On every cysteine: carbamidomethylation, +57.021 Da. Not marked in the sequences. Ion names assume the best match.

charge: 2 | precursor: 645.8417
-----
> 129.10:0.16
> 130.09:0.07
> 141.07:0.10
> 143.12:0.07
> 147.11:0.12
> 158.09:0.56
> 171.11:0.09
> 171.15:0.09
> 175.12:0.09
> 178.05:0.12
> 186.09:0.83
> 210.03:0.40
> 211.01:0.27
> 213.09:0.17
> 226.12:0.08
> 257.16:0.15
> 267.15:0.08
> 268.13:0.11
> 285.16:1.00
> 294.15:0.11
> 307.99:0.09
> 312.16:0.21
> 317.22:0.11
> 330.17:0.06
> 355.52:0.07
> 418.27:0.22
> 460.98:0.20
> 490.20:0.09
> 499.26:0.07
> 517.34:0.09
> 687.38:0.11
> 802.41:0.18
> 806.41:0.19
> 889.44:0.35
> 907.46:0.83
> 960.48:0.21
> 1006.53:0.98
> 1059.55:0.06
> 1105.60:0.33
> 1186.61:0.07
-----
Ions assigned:
129.10  y1-H2O
130.09  y1-NH3
143.12  internal AV-CO
147.11  y1
158.09  a2
171.11  internal AV
186.09  b2
257.16  a3
267.15  b3-H2O
268.13  b3-NH3
285.16  b3
312.16  internal EVT-H2O
317.22  y3
330.17  internal EVT
418.27  y4
490.20  internal VTCE
517.34  y5
806.41  y7
907.46  y8
1006.53  y9
1105.60  y10
Hits: {"NAVVTCEVTGIK": "99%"}
Modifications: only the fixed ones | Chemical formula: C54H95N15O19S | Matched intensity: 69%

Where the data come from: The sample was digested using trypsin. Run on Q Exactive.